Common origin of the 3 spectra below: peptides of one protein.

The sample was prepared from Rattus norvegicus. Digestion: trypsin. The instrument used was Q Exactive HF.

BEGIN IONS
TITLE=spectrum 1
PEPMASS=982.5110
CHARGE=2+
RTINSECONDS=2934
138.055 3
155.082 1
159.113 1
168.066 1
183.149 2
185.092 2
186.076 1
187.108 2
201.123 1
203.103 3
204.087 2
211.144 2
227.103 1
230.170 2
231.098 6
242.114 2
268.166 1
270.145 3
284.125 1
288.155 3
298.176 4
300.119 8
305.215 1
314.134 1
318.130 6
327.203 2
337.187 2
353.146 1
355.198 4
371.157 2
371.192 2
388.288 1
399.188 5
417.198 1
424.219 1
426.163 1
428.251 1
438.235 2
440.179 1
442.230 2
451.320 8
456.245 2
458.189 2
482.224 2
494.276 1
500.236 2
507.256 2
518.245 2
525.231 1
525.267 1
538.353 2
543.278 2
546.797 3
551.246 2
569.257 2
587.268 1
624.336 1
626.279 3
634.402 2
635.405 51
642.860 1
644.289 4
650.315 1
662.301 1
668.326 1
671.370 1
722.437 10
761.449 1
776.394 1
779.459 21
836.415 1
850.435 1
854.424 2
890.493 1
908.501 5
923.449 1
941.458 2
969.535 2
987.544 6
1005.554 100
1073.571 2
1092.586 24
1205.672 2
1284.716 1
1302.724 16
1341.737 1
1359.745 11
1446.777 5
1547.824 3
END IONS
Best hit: TESVTSGPLSPEGSPSK(tmtpro) - 99%
Assigned peaks:
451.320: y1
538.353: y2
635.405: y3
722.437: y4
779.459: y5
908.501: y6
1005.554: y7
1092.586: y8
546.797: y8++
1205.672: y9
1302.724: y10
1359.745: y11
1446.777: y12
1547.824: y13
231.098: b2
318.130: b3
417.198: b4
518.245: b5
662.301: b7
761.449: y5-H2O
890.493: y6-H2O
987.544: y7-H2O
1284.716: y10-H2O
642.860: y10-H2O++
1341.737: y11-H2O
671.370: y11-H2O++
300.119: b3-H2O
399.188: b4-H2O
500.236: b5-H2O
587.268: b6-H2O
644.289: b7-H2O
854.424: b9-H2O
941.458: b10-H2O
203.103: a2
155.082: int. GP
159.113: int. SV-CO
183.149: int. PL-CO
185.092: int. SP
187.108: int. SV
201.123: int. VT
211.144: int. PL
227.103: int. PE
242.114: int. SGP
268.166: int. GPL
270.145: int. SVT-H2O
284.125: int. PEG
288.155: int. SVT
298.176: int. PLS
314.134: int. SPE
355.198: int. SGPL
371.157: int. SPEG
305.215: tag ion

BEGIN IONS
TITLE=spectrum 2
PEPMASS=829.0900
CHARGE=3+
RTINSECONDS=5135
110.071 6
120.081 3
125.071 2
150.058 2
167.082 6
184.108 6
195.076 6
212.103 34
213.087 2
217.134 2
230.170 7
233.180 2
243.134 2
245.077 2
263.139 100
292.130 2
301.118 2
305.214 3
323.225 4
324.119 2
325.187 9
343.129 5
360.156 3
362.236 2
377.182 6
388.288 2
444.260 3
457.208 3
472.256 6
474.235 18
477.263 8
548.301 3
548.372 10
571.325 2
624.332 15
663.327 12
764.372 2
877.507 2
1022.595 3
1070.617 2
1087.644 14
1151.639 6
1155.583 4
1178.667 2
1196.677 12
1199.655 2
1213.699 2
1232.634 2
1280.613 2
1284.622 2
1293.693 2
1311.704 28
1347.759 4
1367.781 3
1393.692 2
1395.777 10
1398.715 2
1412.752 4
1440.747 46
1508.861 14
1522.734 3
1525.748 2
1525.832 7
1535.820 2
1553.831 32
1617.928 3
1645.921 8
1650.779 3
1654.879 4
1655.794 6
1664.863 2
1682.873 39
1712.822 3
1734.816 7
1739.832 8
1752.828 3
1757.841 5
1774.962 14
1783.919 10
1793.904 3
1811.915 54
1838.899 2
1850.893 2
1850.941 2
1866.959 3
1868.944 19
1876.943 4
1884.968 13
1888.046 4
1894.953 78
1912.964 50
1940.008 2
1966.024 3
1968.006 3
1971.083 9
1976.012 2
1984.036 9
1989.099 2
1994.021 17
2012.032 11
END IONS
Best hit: (tmtpro)-GDADTK(tmtpro)DELEETVPNPF - 99%
Assigned peaks:
263.139: y2
377.182: y3
474.235: y4
362.236: b1
477.263: b2
548.301: b3
663.327: b4
764.372: b5
1196.677: b6
1311.704: b7
1440.747: b8
1553.831: b9
1682.873: b10
1811.915: b11
1912.964: b12
2012.032: b13
360.156: y3-NH3
457.208: y4-NH3
1178.667: b6-H2O
1293.693: b7-H2O
1535.820: b9-H2O
1664.863: b10-H2O
1793.904: b11-H2O
1894.953: b12-H2O
1994.021: b13-H2O
1412.752: a8
1525.832: a9
1654.879: a10
1783.919: a11
1884.968: a12
1984.036: a13
184.108: int. PN-CO
212.103: int. PN
243.134: int. EL
245.077: int. DE
120.081: Imm-F
305.214: tag ion

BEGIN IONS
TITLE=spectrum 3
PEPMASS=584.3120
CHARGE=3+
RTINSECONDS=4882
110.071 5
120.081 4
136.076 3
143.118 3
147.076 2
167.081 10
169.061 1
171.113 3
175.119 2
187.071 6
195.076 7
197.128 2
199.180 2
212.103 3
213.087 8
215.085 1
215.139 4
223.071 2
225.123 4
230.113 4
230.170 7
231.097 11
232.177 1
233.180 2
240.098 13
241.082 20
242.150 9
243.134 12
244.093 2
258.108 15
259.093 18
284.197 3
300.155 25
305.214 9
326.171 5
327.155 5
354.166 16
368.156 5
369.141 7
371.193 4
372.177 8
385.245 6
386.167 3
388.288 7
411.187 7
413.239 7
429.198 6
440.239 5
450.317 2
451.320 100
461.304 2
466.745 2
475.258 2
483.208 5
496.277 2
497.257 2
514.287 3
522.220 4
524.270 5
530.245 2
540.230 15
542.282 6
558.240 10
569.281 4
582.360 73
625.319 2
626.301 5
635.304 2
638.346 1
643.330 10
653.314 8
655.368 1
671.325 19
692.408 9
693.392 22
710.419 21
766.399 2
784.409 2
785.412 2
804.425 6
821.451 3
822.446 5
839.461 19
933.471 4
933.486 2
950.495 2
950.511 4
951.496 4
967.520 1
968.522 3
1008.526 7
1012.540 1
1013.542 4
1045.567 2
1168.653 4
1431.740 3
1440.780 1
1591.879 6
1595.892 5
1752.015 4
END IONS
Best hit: EELEGLIQEQMK(tmtpro) - 99%
Assigned peaks:
451.320: y1
582.360: y2
710.419: y3
839.461: y4
967.520: y5
259.093: b2
372.177: b3
558.240: b5
671.325: b6
784.409: b7
692.408: y3-H2O
693.392: y3-NH3
821.451: y4-H2O
950.495: y5-NH3
475.258: y5-H2O++
241.082: b2-H2O
354.166: b3-H2O
483.208: b4-H2O
540.230: b5-H2O
653.314: b6-H2O
766.399: b7-H2O
231.097: a2
530.245: a5
643.330: a6
143.118: int. GL-CO
169.061: int. EG-H2O
171.113: int. GL
187.071: int. EG
215.139: int. EL-CO
225.123: int. EL-H2O
230.113: int. QE-CO
240.098: int. QE-H2O
242.150: int. IQ
243.134: int. EL
258.108: int. QE
284.197: int. GLI
300.155: int. LEG
368.156: int. QEQ-H2O
371.193: int. IQE
386.167: int. QEQ
413.239: int. LEGL
429.198: int. ELEG
305.214: tag ion

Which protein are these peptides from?
Beta-adducin (Add2, Q05764).

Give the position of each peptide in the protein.
EELEGLIQEQMK (65-76), GDADTKDELEETVPNPF (541-557), TESVTSGPLSPEGSPSK (683-699).

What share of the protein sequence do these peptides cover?
covered=46; length=725 residues; coverage=6%